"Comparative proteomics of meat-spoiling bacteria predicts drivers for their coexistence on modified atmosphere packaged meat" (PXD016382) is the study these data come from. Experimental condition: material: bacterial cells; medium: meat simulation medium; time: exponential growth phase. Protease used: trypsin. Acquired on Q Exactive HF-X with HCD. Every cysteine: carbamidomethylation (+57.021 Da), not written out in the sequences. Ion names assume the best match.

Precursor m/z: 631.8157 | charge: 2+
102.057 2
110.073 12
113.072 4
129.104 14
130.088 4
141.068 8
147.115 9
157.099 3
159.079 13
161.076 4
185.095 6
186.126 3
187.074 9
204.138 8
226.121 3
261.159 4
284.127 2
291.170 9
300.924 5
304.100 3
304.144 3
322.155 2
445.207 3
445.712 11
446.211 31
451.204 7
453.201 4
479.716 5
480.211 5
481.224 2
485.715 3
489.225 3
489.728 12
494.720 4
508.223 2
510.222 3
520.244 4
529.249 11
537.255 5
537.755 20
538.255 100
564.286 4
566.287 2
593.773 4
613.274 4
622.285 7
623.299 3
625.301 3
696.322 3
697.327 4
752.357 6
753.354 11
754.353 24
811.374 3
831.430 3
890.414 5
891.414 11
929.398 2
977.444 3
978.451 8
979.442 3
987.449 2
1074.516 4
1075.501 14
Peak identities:
130.09  y1-NH3
147.12  y1
261.16  y2
304.10  b2
623.30  p-NH3++
831.43  y8
Candidates:
#1 [Carbamyl]-MEKSDSPALNK [25%]
#2 none of these [75%]